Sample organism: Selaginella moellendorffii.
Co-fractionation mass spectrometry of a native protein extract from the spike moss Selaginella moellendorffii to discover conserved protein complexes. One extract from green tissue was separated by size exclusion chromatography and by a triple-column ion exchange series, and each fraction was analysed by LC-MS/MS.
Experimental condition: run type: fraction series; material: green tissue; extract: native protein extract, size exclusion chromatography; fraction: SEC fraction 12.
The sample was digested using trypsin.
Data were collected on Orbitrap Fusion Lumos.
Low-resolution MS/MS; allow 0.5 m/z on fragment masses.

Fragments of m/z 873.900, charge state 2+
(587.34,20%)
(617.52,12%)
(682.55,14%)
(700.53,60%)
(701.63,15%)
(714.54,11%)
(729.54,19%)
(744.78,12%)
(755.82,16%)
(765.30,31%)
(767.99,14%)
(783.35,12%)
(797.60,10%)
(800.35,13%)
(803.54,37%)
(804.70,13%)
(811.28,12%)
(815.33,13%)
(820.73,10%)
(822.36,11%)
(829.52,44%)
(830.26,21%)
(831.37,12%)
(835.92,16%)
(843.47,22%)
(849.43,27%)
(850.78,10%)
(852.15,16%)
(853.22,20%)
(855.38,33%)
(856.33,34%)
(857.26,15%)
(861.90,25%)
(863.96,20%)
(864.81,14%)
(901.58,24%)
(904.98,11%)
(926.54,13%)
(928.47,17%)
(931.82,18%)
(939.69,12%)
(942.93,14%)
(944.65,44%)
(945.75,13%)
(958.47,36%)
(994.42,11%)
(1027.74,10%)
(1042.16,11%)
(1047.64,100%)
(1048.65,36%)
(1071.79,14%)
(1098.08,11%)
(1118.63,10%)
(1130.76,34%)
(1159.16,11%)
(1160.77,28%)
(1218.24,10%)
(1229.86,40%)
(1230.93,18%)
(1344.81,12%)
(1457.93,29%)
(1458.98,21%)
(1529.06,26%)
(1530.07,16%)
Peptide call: DLQTEIDEGEVDIAEA
Assignment confidence: 99%
Mods: none; Calculated monoisotopic mass: 1745.7843 Da; Protein match: Ribosomal protein L11 C-terminal domain-containing protein (SELMODRAFT_183633, D8SXU9); Position in protein: 151-166; Precursor neutral mass: 1745.785 Da; Stretches of unproven order: D1-E5, D7-E8, G9-E10, E15-A16
Peak annotations:
617.52 → y6
803.54 → y8
1047.64 → y10
1160.77 → y11
587.34 → b5
700.53 → b6
944.65 → b8
1130.76 → b10
1229.86 → b11
1344.81 → b12
1457.93 → b13
1529.06 → b14
682.55 → b6-H2O
797.60 → b7-H2O
926.54 → b8-H2O
701.63 → b6 iso1
804.70 → y8 iso1
945.75 → b8 iso1
1048.65 → y10 iso1
1230.93 → b11 iso1
1458.98 → b13 iso1
1530.07 → b14 iso1